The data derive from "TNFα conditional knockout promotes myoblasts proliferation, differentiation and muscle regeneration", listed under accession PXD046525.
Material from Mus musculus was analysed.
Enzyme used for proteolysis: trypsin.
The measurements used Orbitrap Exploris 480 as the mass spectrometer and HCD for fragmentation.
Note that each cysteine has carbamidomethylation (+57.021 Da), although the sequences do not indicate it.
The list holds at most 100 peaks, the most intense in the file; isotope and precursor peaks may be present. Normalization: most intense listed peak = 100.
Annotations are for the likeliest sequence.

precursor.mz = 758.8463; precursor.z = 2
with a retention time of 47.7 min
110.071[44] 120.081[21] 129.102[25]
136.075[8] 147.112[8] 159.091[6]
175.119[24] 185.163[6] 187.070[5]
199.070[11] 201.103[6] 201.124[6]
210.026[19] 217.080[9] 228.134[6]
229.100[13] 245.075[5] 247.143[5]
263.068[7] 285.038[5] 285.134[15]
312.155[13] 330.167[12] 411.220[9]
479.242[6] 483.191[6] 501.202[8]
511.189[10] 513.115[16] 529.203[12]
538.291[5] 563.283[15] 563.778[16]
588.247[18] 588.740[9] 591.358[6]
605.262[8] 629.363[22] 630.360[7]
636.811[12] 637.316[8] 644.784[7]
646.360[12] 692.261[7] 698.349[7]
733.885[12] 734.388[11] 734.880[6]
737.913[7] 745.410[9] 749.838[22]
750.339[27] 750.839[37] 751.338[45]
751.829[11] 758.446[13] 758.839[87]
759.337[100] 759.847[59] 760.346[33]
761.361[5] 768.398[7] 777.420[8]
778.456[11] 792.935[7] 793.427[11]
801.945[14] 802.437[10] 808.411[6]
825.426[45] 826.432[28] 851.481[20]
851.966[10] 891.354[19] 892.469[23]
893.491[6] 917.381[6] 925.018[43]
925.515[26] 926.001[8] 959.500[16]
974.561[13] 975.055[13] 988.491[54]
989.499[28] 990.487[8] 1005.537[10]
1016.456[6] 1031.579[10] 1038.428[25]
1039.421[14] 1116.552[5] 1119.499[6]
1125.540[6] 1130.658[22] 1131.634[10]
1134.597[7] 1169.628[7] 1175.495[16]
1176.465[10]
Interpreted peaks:
| m/z | ion |
|---|---|
| 175.119 | y1 +R |
| 538.291 | y4 +VTY |
| 768.398 | y6 +MV |
| 825.426 | y7 +G |
| 988.491 | y8 +Y |
| 1125.540 | y9 +H |
| 563.283 | y9^2+ |
| 636.811 | y10^2+ +F |
| 245.075 | b2 +ED |
| 529.203 | b4 +FH |
| 692.261 | b5 +Y |
| 808.411 | y7-17 |
| 511.189 | b4-18 |
| 217.080 | a2 |
| 749.838 | p-18^2+ |
| 750.339 | p-17^2+ |
| 110.071 | imm. H |
| 120.081 | imm. F |
| 136.075 | imm. Y |
| 637.316 | y10^2+ 13C |
| 750.839 | p-17^2+ 13C |
| 751.338 | p-17^2+ 13C2 |
| 826.432 | y7 13C |
| 989.499 | y8 13C |
Ranking:
  EDFHYGMVVTYR [high]
Modified residues: none
Protein match: Complement component receptor 1-like protein (Cr1l, Q64735)
Protein's organism: Mus musculus
Precursor neutral mass: 1515.678 Da
Stretches of unproven order: E1-D2, M7-V8, V9-Y11